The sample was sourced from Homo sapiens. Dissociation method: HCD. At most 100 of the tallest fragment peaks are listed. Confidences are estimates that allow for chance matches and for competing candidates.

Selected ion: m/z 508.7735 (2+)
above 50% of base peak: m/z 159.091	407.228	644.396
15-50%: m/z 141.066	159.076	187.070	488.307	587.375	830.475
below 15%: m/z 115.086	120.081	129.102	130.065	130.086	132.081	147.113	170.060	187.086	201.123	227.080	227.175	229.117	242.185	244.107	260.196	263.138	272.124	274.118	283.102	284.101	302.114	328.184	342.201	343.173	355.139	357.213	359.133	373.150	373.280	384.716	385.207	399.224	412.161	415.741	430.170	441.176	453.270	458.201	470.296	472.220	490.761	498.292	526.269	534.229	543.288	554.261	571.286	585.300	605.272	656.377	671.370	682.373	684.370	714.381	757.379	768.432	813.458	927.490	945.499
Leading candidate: ADWGVDLLK
Confidence in the match: 0.99
PTMs: none; Calculated mass: 1015.5338 Da; Cleavages seen: 8 of 8; From protein: Alpha-galactosidase A (GLA, P06280); Residues: 160-168; Species: Homo sapiens
Peak annotations:
ion	m/z
y1-H2O	129.10
y1-NH3	130.09
y1	147.11
a2	159.08
imm(W)	159.09
b2	187.07
DL-CO internal	201.12
LL internal	227.18
DL internal	229.12
y2-H2O	242.19
WG internal	244.11
y2	260.20
GVD internal	272.12
DW-CO internal	274.12
DW internal	302.11
VDL internal	328.18
DLL internal	342.20
WGV internal	343.17
b3-H2O	355.14
DWG internal	359.13
b3	373.15
y3	373.28
GVDL internal	385.21
y7-NH3²⁺	407.23
b4-H2O	412.16
y7²⁺	415.74
b4	430.17
DWGV internal	458.20
y4-H2O	470.30
y4	488.31
y5	587.38
y6	644.40
y7	830.48
y8-H2O	927.49
y8	945.50